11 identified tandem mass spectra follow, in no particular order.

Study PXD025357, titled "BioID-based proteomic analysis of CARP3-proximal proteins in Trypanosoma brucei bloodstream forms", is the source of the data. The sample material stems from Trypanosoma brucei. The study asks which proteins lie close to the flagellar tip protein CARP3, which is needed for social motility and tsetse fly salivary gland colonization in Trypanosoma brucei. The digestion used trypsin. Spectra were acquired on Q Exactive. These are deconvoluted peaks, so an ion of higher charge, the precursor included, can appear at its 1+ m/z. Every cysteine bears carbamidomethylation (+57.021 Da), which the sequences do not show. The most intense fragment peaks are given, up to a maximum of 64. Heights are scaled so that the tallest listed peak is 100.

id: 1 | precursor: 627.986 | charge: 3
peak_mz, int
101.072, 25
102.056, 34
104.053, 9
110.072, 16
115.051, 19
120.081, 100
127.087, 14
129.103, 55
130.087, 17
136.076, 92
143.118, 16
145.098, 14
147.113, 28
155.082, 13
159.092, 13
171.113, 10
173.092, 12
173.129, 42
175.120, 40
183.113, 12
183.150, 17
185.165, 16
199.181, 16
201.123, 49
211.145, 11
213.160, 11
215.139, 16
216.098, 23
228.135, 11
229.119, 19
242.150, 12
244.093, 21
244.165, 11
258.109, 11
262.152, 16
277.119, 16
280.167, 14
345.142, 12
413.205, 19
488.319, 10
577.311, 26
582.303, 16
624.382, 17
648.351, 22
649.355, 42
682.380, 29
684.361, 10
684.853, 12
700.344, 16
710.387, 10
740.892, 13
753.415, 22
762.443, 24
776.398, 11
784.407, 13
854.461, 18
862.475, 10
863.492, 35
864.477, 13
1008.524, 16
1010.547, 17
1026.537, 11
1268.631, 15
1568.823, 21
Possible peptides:
#1 (pyro)-QTLSSQEVTATATASYLK [fairly confident, 90%]
Calculated monoisotopic mass: 1880.9367 Da | Explained intensity: 27%
Ions assigned:
  147.113 y_1
  682.380 y_6
  753.415 y_7
  854.461 y_8
  1026.537 y_10
  413.205 b_4
  129.103 y_1-H2O
  130.087 y_1-NH3
  1008.524 y_10-H2O
  101.072 imm(Q)
  102.056 imm(E)
  136.076 imm(Y)

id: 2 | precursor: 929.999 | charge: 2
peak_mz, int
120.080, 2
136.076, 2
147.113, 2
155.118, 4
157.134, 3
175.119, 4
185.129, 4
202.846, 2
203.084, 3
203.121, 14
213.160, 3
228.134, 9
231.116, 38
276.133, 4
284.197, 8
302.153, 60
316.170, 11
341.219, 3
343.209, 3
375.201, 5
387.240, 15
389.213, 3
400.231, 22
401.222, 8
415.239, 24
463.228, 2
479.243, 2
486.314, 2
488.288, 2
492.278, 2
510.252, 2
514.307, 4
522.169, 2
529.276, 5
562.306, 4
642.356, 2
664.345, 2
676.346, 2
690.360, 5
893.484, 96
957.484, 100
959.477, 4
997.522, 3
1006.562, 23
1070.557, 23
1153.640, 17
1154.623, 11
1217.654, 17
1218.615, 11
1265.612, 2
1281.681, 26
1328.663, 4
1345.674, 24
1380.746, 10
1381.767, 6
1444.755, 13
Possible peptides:
#1 VMAIVQFLPM(ox)ALEGPAR [confident, 99%]
Calculated monoisotopic mass: 1857.9845 Da | Explained intensity: 80%
Ions assigned:
  175.119 y_1
  343.209 y_3
  400.231 y_4
  529.276 y_5
  957.484 y_9
  479.243 y_9++
  1070.557 y_10
  1444.755 y_13
  231.116 b_2
  302.153 b_3
  415.239 b_4
  514.307 b_5
  642.356 b_6
  1217.654 b_11
  893.484 y_9-CH4SO
  1006.562 y_10-CH4SO
  1153.640 y_11-CH4SO
  1328.663 y_12-NH3
  664.345 y_12-H2O++
  203.121 a_2
  387.240 a_4
  486.314 a_5
  157.134 internal AI-CO
  185.129 internal AI
  203.084 internal MA
  213.160 internal IV
  228.134 internal VQ
  276.133 internal QF
  284.197 internal AIV
  316.170 internal MAI
  341.219 internal IVQ
  375.201 internal VQF
  488.288 internal IVQF
  120.080 imm(F)

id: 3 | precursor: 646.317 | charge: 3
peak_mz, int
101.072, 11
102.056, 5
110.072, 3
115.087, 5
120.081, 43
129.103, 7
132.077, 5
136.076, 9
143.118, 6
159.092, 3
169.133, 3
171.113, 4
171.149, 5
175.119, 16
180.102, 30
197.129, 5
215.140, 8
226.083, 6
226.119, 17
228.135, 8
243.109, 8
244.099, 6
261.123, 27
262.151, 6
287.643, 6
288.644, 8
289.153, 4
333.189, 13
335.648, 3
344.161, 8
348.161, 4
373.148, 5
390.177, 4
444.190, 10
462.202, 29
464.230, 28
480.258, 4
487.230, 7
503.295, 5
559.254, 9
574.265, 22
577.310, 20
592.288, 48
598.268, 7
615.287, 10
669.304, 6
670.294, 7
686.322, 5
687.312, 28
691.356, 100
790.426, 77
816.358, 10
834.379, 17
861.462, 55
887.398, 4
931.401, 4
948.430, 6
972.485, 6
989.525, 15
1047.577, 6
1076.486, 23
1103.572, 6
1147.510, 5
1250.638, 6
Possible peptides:
#1 LM(ox)SNPQFNQAVVQMASR [confident, 99%]
Calculated monoisotopic mass: 1935.9295 Da | Explained intensity: 77%
Ions assigned:
  175.119 y_1
  262.151 y_2
  333.189 y_3
  464.230 y_4
  592.288 y_5
  691.356 y_6
  790.426 y_7
  861.462 y_8
  989.525 y_9
  1103.572 y_10
  1250.638 y_11
  261.123 b_2
  348.161 b_3
  462.202 b_4
  559.254 b_5
  687.312 b_6
  834.379 b_7
  948.430 b_8
  1076.486 b_9
  1147.510 b_10
  287.643 y_5-H2O++
  972.485 y_9-NH3
  197.129 b_2-CH4SO
  444.190 b_4-H2O
  669.304 b_6-H2O
  670.294 b_6-NH3
  931.401 b_8-NH3
  143.118 internal AV-CO
  171.113 internal AV
  226.119 internal PQ
  228.135 internal VQ
  243.109 internal NQ
  390.177 internal QFN
  487.230 internal NPQF
  615.287 internal PQFNQ
  686.322 internal PQFNQA
  101.072 imm(Q)
  120.081 imm(F)

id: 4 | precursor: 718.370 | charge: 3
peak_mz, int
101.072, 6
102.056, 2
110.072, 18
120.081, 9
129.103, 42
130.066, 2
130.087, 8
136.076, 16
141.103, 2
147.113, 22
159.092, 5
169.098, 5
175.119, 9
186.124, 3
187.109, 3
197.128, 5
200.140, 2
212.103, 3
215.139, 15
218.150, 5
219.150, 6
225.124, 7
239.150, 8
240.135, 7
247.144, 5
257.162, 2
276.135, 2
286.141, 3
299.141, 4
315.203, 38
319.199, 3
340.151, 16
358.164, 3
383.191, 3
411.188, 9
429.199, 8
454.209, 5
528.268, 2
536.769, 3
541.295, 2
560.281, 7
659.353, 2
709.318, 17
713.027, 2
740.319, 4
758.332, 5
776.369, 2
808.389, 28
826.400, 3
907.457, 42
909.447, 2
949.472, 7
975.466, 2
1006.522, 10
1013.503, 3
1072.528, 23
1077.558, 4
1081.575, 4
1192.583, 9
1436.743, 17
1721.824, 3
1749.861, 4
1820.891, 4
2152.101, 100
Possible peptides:
#1 KQFVVEVNHPGWCGTVPAK [fairly confident, 90%]
Calculated monoisotopic mass: 2152.0888 Da | Explained intensity: 36%
Ions assigned:
  147.113 y_1
  218.150 y_2
  315.203 y_3
  975.466 y_9
  1072.528 y_10
  536.769 y_10++
  776.369 y_14++
  1749.861 y_16
  257.162 b_2
  1081.575 b_9
  541.295 b_9++
  129.103 y_1-H2O
  130.087 y_1-NH3
  200.140 y_2-H2O
  239.150 b_2-H2O
  240.135 b_2-NH3
  1721.824 b_15-H2O
  1820.891 b_16-H2O
  101.072 imm(Q)
  102.056 imm(E)
  110.072 imm(H)
  120.081 imm(F)
  159.092 imm(W)

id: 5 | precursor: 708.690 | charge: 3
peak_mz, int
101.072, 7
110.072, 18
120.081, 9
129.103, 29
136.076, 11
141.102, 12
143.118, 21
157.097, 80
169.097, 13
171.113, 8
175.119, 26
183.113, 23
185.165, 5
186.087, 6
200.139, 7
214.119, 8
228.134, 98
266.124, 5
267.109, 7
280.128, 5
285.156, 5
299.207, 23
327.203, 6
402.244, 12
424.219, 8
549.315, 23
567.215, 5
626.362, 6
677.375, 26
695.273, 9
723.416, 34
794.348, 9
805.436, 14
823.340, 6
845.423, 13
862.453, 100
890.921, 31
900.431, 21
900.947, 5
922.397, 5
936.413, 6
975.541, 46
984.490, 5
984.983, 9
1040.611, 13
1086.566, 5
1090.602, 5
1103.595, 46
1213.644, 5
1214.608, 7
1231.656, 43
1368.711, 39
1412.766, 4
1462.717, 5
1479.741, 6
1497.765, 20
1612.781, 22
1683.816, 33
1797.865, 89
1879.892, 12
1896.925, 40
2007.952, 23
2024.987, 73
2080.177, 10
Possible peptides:
#1 VGAVNADEHQQLGQQFNLR [confident, 99%]
Calculated monoisotopic mass: 2123.0508 Da | Explained intensity: 83%
Ions assigned:
  175.119 y_1
  402.244 y_3
  549.315 y_4
  677.375 y_5
  805.436 y_6
  862.453 y_7
  975.541 y_8
  1103.595 y_9
  1231.656 y_10
  1368.711 y_11
  1497.765 y_12
  1612.781 y_13
  1683.816 y_14
  1797.865 y_15
  1896.925 y_16
  984.490 y_17++
  2024.987 y_18
  157.097 b_2
  228.134 b_3
  327.203 b_4
  845.423 y_7-NH3
  1086.566 y_9-NH3
  1479.741 y_12-H2O
  890.921 y_15-NH3++
  1879.892 y_16-NH3
  2007.952 y_18-NH3
  424.219 b_5-NH3
  129.103 a_2
  200.139 a_3
  299.207 a_4
  143.118 internal AV-CO
  171.113 internal AV
  186.087 internal NA
  214.119 internal VN
  266.124 internal HQ
  267.109 internal EH
  285.156 internal AVN
  101.072 imm(Q)
  110.072 imm(H)
  120.081 imm(F)
  984.983 y_17++ 13C

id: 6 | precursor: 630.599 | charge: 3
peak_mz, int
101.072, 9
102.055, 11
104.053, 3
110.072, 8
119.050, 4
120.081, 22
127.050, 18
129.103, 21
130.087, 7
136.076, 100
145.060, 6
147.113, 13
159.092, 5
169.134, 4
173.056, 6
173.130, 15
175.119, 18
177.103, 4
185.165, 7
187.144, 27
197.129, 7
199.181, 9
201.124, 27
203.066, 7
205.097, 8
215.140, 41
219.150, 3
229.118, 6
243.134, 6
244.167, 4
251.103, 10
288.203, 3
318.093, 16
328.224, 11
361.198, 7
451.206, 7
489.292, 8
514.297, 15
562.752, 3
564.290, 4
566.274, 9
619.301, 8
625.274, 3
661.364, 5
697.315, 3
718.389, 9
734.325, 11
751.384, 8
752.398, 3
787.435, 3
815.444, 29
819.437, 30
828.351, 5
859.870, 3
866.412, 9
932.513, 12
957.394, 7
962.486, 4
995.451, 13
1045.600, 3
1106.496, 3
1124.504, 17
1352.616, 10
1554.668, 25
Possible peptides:
#1 GDYSDDIEEDFDKWR [confident, 99%]
Calculated monoisotopic mass: 1888.7752 Da | Explained intensity: 41%
Ions assigned:
  175.119 y_1
  361.198 y_2
  489.292 y_3
  751.384 y_5
  866.412 y_6
  995.451 y_7
  1124.504 y_8
  562.752 y_8++
  619.301 y_9++
  1352.616 y_10
  734.325 y_11++
  1554.668 y_12
  173.056 b_2
  1106.496 y_8-H2O
  145.060 a_2
  318.093 internal SDD
  102.055 imm(E)
  120.081 imm(F)
  136.076 imm(Y)
  159.092 imm(W)

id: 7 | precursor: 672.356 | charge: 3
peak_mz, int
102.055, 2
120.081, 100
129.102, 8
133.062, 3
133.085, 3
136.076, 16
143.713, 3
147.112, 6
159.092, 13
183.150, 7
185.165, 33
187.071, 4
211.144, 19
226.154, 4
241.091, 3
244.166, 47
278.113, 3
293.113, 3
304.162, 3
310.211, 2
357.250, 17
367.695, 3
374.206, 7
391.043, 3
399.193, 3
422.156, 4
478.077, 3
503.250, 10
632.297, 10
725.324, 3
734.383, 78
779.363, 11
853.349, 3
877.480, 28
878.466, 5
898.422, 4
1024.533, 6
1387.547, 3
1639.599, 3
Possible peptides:
#1 VLPLYEEFFGSNYVLPK [fairly confident, 90%]
Calculated monoisotopic mass: 2014.0452 Da | Explained intensity: 69%
Ions assigned:
  147.112 y_1
  244.166 y_2
  357.250 y_3
  877.480 y_8
  1024.533 y_9
  310.211 b_3
  129.102 y_1-H2O
  226.154 y_2-H2O
  185.165 a_2
  183.150 internal LP-CO
  211.144 internal LP
  278.113 internal NY
  293.113 internal YE
  374.206 internal PLY
  422.156 internal YEE
  503.250 internal PLYE
  779.363 internal PLYEEF
  102.055 imm(E)
  120.081 imm(F)
  136.076 imm(Y)

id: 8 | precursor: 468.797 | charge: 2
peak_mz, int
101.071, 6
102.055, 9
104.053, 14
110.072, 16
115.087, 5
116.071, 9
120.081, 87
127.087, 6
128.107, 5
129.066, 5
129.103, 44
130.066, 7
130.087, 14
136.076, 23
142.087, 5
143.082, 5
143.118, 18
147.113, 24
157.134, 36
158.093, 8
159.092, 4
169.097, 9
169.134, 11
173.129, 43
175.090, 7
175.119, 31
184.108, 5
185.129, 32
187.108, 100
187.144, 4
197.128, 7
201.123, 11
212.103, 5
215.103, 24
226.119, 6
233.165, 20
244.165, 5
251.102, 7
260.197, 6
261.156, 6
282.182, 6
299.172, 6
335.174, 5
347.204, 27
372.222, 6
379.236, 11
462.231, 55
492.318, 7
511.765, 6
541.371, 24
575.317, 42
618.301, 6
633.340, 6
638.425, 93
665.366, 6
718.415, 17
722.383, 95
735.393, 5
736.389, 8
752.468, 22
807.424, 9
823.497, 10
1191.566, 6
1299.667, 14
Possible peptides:
#1 LANPPALIK [confident, 99%]
Calculated monoisotopic mass: 935.5804 Da | Explained intensity: 28%
Ions assigned:
  147.113 y_1
  260.197 y_2
  541.371 y_5
  638.425 y_6
  752.468 y_7
  823.497 y_8
  185.129 b_2
  299.172 b_3
  129.103 y_1-H2O
  130.087 y_1-NH3
  157.134 a_2
  282.182 internal PAL
  379.236 internal PPAL
  492.318 internal PPALI

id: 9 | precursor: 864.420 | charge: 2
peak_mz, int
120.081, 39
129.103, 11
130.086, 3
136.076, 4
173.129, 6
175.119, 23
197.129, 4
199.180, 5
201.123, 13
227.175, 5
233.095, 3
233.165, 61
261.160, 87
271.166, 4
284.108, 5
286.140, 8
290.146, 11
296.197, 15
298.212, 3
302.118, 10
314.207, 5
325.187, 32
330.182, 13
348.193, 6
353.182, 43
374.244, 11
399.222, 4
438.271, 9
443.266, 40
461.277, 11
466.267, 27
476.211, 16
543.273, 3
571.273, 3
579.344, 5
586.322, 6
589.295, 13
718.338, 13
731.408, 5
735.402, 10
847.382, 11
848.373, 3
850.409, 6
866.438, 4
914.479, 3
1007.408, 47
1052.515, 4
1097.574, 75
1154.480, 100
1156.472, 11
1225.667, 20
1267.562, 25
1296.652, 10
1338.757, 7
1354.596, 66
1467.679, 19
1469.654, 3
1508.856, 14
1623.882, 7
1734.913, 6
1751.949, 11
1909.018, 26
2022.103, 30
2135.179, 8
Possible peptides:
#1 LFISIFCEELGEDR [confident, 99%]
Calculated monoisotopic mass: 1726.8236 Da | Explained intensity: 58%
Ions assigned:
  175.119 y_1
  290.146 y_2
  476.211 y_4
  589.295 y_5
  718.338 y_6
  847.382 y_7
  1007.408 y_8
  1154.480 y_9
  1267.562 y_10
  1354.596 y_11
  1467.679 y_12
  261.160 b_2
  374.244 b_3
  461.277 b_4
  443.266 b_4-H2O
  233.165 a_2
  173.129 internal IS-CO
  201.123 internal IS
  296.197 internal ISI-H2O
  314.207 internal ISI
  330.182 internal FIS-H2O
  348.193 internal FIS
  120.081 imm(F)

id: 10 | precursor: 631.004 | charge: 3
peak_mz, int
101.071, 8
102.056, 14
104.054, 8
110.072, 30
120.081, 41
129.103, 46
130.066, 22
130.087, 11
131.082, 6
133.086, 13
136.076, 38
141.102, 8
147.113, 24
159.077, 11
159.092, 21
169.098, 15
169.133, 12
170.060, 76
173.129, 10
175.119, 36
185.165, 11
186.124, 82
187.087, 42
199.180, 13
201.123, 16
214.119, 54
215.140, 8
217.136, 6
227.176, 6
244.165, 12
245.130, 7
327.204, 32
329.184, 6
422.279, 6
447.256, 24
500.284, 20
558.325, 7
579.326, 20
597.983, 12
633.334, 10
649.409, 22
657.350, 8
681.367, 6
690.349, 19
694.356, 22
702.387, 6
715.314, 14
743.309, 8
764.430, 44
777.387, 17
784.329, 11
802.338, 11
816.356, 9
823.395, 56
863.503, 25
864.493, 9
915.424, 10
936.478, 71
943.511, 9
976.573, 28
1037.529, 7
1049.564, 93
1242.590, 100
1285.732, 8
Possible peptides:
#1 VPGGSMGESILVDGVAFKK [fairly confident, 90%]
Calculated monoisotopic mass: 1889.9921 Da | Explained intensity: 30%
Ions assigned:
  147.113 y_1
  422.279 y_3
  649.409 y_6
  764.430 y_7
  863.503 y_8
  976.573 y_9
  597.983 y_18+++
  715.314 b_8
  802.338 b_9
  915.424 b_10
  1242.590 b_13
  129.103 y_1-H2O
  130.087 y_1-NH3
  784.329 b_9-H2O
  169.133 a_2
  102.056 imm(E)
  104.054 imm(M)
  120.081 imm(F)

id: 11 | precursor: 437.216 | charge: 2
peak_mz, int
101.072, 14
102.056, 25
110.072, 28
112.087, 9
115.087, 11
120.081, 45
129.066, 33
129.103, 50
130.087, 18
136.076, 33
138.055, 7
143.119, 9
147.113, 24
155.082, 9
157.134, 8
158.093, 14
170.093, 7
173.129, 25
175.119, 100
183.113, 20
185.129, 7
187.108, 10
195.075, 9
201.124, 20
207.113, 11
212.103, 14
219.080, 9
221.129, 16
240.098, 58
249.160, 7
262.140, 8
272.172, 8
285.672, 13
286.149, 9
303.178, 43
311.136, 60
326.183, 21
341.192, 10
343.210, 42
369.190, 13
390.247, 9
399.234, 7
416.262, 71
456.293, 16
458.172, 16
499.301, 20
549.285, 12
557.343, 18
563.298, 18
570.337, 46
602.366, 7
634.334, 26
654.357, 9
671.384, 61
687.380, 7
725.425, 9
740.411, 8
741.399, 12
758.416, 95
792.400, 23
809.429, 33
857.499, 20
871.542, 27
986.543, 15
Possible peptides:
#1 (pyro)-QQAM(ox)LQR [confident, 99%]
Calculated monoisotopic mass: 872.4174 Da | Explained intensity: 36%
Ions assigned:
  175.119 y_1
  303.178 y_2
  416.262 y_3
  563.298 y_4
  634.334 y_5
  240.098 b_2
  311.136 b_3
  458.172 b_4
  158.093 y_1-NH3
  286.149 y_2-NH3
  399.234 y_3-NH3
  499.301 y_4-CH4SO
  570.337 y_5-CH4SO
  212.103 a_2
  101.072 imm(Q)
  112.087 imm(R-NH3)